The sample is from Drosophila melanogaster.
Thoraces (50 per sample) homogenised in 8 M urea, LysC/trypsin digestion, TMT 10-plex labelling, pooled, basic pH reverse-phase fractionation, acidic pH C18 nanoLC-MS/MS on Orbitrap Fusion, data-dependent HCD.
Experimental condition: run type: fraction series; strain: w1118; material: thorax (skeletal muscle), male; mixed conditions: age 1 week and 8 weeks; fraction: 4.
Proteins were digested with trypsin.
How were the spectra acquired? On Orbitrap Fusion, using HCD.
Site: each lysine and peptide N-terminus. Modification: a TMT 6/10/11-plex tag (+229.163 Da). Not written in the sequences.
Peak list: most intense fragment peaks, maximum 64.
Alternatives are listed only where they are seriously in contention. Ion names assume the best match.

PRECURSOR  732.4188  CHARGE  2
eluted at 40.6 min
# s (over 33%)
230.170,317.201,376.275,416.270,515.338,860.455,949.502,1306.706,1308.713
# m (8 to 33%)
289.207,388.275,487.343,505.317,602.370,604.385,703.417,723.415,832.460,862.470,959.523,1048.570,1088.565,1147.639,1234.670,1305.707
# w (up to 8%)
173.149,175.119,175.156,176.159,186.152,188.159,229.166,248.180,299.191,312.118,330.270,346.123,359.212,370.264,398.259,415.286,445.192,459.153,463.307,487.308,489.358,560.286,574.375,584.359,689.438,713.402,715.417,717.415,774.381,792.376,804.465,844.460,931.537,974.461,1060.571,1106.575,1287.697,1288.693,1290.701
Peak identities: 230.17 (tag ion); 416.27 (b2); 376.28 (y1); 860.46 (b6); 317.20 (b1); 949.50 (y6); 515.34 (b3); 505.32 (y2); 1048.57 (y7); 604.39 (y3); 388.28 (a2); 959.52 (b7); 1088.57 (b8); 602.37 (b4); 723.42 (precursor-H2O^2); 862.47 (y5); 289.21 (a1); 1147.64 (y8); 487.34 (a3); 832.46 (a6); 398.26 (b2-H2O); 713.40 (b5-H2O); 346.12 (SEE internal); 715.42 (y4-H2O); 487.31 (y2-H2O); 445.19 (VSEE internal); 574.38 (a4); 584.36 (b4-H2O); 844.46 (y5-H2O); 1060.57 (a8)
Interpretation: SVVSEEVEK (prob. 0.99)
Calculated monoisotopic mass: 1462.8285 Da
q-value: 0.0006
Taxon: Drosophila melanogaster
Stretches of unproven order: none